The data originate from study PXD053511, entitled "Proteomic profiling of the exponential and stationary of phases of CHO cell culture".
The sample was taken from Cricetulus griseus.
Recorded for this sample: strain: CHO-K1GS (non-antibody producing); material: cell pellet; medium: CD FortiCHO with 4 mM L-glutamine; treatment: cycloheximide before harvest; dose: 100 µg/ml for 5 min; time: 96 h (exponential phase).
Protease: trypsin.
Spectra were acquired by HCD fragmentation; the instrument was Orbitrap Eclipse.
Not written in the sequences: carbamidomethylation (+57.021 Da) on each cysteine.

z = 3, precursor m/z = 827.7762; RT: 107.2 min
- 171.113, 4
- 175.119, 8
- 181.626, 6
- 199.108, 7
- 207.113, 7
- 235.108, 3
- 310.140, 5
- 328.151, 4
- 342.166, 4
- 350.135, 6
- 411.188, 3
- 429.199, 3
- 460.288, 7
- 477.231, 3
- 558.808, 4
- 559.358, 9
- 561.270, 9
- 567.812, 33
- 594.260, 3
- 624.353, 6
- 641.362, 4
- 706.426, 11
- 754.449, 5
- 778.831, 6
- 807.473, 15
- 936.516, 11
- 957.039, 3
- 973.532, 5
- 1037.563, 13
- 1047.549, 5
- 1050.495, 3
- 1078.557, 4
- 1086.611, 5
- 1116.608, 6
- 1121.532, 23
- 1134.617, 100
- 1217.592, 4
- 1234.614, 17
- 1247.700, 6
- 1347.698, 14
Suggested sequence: AYDMLDKVNALLPTETFVSVVR
Estimated probability: 99%
Other possibilities: none in contention
Elemental formula: C112H181N27O34S
Calculated mass: 2480.2985 Da
Precursor error: +3.3 ppm
Share of listed intensity explained: 88%
Neutral mass: 2480.307 Da
Residues the ladder does not order: A1-Y2, M4-L5, D6-N9, S19-V21
Identified fragments: 171.113 -> int(PT-CO) | 175.119 -> y1 | 199.108 -> int(PT) | 207.113 -> a2 | 235.108 -> b2 | 310.140 -> int(PTE-H2O) | 328.151 -> int(PTE) | 350.135 -> b3 | 429.199 -> int(PTET) | 460.288 -> y4 | 477.231 -> int(ETFV) | 558.808 -> y10-H2O^2 | 559.358 -> y5 | 561.270 -> b10^2 | 567.812 -> y10^2 | 594.260 -> b5 | 624.353 -> y11^2 | 706.426 -> y6 | 807.473 -> y7 | 936.516 -> y8 | 1037.563 -> y9 | 1050.495 -> b9 | 1116.608 -> y10-H2O | 1121.532 -> b10 | 1134.617 -> y10 | 1217.592 -> b11-NH3 | 1234.614 -> b11 | 1247.700 -> y11 | 1347.698 -> b12